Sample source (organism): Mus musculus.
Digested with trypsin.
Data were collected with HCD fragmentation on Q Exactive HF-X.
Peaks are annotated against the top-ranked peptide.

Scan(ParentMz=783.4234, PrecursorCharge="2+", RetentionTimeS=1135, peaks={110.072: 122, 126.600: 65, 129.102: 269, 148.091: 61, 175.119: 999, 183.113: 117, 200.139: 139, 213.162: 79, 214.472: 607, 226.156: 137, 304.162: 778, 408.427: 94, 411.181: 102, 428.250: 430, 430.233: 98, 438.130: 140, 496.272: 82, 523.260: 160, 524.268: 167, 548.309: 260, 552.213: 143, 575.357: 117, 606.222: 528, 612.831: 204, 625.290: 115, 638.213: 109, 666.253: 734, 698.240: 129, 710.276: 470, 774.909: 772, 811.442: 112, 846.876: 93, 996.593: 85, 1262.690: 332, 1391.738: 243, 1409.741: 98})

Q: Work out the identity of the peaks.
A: 175.12 = y1; 304.16 = y2; 774.91 = parent-NH3(2+); 1262.69 = b10; 548.31 = y8(2+); 1391.74 = b11; 612.83 = y9(2+); 110.07 = immonium H; 811.44 = y6; 996.59 = b8; 213.16 = b2

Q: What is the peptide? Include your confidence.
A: IVEEQRKIHEER (high, 99%)

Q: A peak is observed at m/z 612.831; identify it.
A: m/z 612.831 is labelled y9(2+), which refers to the last 9 residues (EQRKIHEER), charge 2+.

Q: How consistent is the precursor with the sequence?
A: Referenced to the computed m/z of 783.4234, the error is +0.1 ppm.

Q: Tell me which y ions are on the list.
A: y1, y2, y6, y8 and y9.

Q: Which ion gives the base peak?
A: Assignment for m/z 175.119: y1, i.e. the last residue (R), charge 1+.